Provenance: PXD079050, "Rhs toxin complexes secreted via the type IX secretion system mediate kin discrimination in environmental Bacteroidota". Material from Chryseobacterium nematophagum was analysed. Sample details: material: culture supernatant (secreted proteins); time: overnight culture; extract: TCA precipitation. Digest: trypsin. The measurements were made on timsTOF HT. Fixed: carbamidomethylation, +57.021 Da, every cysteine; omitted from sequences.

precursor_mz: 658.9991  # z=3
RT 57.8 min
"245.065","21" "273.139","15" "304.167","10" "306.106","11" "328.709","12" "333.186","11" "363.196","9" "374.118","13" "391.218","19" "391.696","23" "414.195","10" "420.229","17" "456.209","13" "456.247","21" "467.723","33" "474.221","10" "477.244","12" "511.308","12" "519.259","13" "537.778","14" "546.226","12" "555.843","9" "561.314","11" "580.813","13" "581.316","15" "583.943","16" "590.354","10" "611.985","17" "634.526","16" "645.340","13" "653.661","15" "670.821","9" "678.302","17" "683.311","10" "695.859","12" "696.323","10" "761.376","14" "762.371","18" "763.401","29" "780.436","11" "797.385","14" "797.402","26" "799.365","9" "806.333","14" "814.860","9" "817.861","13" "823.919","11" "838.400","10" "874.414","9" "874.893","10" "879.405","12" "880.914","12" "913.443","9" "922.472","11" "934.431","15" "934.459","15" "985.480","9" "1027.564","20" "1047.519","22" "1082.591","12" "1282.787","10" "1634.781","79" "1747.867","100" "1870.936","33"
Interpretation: NLLDEETLLHYVDCLK (very strong, 99%)
PTMs: only the fixed ones
Elemental formula: C87H139N21O29S
Calculated mass: 1973.9768 Da
Intensity explained: 29%
Bond coverage: 7 of 15
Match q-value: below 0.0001
Protein match: Tyrosine--tRNA ligase (tyrS, A0A3M7L9R5)
Species: Chryseobacterium nematophagum
Measured neutral mass: 1973.975 Da
Residues whose order the peaks leave open: N1-L2, E6-T7, L8-H10, Y11-D13, C14-K16
Fragment assignments:
* 1747.867 = y14
* 1634.781 = y13
* 456.247 = b4
* 420.229 = y3
* 581.316 = y9^2 iso1
* 797.385 = y6
* 580.813 = y9^2
* 374.118 = int. DEE
* 695.859 = y11^2
* 922.472 = y15-NH3^2
* 696.323 = b6-H2O